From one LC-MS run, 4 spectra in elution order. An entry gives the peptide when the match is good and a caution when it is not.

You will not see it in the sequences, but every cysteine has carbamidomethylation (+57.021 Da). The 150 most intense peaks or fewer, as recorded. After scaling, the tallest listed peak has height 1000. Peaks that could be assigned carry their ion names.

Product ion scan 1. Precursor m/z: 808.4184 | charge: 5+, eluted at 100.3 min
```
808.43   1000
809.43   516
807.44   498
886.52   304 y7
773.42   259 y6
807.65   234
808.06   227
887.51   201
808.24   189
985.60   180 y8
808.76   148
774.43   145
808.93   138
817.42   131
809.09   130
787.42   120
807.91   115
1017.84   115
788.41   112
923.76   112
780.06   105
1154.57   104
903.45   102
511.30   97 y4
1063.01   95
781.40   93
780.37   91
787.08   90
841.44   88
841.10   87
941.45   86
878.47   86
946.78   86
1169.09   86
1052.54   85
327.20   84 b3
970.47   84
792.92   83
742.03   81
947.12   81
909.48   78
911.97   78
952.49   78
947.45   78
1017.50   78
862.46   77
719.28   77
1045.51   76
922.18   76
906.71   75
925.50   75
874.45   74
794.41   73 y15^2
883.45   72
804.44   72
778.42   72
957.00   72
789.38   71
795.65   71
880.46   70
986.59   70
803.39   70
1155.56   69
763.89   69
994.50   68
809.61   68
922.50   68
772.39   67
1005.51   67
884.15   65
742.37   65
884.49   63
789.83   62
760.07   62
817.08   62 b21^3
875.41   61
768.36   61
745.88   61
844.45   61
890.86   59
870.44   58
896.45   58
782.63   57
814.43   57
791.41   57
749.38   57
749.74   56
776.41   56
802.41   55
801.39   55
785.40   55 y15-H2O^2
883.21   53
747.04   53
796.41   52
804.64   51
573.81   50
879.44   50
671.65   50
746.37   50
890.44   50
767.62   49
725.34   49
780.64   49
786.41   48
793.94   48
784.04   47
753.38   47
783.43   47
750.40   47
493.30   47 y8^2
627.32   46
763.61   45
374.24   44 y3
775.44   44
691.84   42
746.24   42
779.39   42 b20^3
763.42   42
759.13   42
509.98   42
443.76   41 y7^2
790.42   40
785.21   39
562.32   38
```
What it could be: {"LVNAIVWHHEHGSRPELSCLLASGSN(+0.98)NAVIYVHNLK selected as M+2": "35%", "LVNAIVWHHEHGSRPELSCLLASGSNN(+0.98)AVIYVHNLK selected as M+2": "20%"}
Measured neutral mass: 4037.056 Da (M+2 peak)

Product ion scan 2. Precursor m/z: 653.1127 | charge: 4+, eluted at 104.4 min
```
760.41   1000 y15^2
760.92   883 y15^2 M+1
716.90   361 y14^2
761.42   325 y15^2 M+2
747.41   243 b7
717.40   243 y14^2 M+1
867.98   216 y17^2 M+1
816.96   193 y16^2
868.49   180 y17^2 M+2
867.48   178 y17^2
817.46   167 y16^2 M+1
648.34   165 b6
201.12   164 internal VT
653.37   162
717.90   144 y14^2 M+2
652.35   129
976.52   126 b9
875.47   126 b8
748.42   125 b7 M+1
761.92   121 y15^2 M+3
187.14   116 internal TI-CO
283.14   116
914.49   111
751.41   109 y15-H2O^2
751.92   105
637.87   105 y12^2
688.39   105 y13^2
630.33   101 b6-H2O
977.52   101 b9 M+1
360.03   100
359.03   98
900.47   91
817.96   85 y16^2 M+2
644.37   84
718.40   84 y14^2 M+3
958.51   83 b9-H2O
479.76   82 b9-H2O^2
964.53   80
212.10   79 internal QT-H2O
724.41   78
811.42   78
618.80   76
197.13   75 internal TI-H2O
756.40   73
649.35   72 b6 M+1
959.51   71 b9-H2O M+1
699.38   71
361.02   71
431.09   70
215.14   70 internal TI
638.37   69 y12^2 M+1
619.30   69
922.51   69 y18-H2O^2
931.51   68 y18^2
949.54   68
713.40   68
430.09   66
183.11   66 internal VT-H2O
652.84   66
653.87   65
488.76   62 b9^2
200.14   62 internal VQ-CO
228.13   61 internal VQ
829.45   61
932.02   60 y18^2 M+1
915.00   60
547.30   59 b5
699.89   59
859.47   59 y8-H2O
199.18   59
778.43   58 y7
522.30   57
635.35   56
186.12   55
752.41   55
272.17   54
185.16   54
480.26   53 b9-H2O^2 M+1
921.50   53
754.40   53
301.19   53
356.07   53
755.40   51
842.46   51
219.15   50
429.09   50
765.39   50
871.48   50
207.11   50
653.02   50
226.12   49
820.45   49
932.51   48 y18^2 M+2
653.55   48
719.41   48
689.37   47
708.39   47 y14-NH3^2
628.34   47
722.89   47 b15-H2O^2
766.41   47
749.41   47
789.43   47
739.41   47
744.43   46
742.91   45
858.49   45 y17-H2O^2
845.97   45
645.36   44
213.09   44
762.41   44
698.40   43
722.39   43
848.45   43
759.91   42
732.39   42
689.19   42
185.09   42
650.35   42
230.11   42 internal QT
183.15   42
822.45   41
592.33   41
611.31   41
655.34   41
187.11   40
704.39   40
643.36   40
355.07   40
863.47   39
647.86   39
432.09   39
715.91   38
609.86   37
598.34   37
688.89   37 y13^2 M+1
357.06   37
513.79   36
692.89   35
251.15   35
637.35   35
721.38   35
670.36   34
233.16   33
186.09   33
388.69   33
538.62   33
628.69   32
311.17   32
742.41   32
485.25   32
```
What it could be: {"SGRFVTVQTISGTGALRVGASFLQR selected as M+1": "90%"}
Mods: none | Calculated mass: 2607.4245 Da | Measured neutral mass: 2608.422 Da (M+1 peak)

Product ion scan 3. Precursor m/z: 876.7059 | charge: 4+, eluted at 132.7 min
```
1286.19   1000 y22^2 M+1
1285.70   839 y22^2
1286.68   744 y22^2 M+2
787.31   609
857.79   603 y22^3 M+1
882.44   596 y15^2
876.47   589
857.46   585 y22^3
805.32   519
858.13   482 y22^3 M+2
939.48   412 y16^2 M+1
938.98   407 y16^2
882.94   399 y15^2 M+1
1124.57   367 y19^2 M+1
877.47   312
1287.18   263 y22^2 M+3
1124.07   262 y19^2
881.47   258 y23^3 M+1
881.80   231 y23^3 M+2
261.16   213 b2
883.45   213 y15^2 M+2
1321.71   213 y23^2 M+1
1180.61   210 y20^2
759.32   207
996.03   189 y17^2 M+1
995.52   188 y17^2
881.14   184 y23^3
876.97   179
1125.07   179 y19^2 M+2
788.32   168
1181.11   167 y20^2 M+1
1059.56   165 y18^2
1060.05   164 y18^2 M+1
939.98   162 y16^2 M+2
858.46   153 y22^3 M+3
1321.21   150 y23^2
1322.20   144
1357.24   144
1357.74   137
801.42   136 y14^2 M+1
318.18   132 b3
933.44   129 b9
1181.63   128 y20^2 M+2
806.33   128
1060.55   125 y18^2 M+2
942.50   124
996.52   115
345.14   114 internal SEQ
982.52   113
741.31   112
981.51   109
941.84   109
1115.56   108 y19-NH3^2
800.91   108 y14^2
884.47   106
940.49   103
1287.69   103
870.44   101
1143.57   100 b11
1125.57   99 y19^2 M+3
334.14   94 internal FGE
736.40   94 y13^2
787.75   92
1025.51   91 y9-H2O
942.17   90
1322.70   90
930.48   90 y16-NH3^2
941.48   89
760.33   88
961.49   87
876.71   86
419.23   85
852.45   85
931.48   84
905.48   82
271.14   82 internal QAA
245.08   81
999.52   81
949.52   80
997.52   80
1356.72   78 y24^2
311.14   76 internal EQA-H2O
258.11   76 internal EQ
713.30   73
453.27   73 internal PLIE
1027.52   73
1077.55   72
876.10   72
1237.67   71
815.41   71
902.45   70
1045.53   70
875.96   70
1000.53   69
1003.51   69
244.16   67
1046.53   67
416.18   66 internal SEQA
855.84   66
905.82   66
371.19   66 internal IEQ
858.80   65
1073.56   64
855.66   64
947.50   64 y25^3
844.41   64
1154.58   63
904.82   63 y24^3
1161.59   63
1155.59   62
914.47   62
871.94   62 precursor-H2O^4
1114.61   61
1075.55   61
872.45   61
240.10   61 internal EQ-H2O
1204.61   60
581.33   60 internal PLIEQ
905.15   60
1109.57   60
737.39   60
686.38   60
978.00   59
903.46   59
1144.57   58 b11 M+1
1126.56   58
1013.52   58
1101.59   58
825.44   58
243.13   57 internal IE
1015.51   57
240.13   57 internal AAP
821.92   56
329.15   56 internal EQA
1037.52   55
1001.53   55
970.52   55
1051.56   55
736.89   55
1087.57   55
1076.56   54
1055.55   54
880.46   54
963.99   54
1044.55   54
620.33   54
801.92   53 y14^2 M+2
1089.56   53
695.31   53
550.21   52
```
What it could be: {"IFGESEQAAPLIEQLIYEQATKECRAAIAPR selected as M+1": "90%"}
Mods: only the fixed ones | Calculated mass: 3501.7926 Da | Measured neutral mass: 3502.794 Da (M+1 peak)

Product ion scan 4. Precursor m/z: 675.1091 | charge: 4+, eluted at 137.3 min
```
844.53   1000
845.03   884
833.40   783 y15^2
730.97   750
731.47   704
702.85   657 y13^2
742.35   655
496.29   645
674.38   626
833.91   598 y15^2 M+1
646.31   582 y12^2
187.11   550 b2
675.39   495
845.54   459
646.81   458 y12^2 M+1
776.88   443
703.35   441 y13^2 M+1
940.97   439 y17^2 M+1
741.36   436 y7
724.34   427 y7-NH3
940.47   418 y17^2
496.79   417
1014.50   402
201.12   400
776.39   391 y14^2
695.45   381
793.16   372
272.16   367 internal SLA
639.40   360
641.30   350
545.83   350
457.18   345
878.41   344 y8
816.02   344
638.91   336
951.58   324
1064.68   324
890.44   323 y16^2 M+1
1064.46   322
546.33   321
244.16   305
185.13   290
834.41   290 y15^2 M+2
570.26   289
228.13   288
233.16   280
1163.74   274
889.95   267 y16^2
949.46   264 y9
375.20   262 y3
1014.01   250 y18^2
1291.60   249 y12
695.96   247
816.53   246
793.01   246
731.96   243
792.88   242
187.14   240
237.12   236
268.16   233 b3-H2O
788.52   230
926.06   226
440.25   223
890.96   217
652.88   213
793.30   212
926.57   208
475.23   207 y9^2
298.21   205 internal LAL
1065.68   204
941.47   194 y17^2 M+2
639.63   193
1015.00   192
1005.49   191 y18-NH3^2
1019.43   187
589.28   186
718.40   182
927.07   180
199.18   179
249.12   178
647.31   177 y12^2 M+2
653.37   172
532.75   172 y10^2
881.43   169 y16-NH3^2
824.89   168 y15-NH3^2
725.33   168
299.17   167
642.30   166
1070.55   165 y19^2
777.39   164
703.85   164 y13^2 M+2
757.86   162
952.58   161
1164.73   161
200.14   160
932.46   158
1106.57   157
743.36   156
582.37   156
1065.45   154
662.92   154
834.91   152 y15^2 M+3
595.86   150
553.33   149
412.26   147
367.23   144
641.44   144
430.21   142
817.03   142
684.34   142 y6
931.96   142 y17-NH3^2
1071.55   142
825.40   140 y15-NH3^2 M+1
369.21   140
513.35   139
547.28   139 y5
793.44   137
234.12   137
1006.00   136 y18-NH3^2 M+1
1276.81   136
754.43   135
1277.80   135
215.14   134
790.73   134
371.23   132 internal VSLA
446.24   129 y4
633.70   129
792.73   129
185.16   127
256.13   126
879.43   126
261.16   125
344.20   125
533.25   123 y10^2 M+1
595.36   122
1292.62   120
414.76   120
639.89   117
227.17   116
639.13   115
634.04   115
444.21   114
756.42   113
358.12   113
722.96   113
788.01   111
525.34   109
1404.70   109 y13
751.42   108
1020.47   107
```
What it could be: {"VSVSLALFTLNFLNIDAHGHTAAER selected as M+1": "99%"}
Mods: none | Calculated mass: 2695.4082 Da | Measured neutral mass: 2696.407 Da (M+1 peak)

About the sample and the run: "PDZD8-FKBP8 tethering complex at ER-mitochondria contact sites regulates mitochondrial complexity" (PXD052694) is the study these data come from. The origin of the sample is Mus musculus. Protease for the digest: trypsin. Measured on Q Exactive.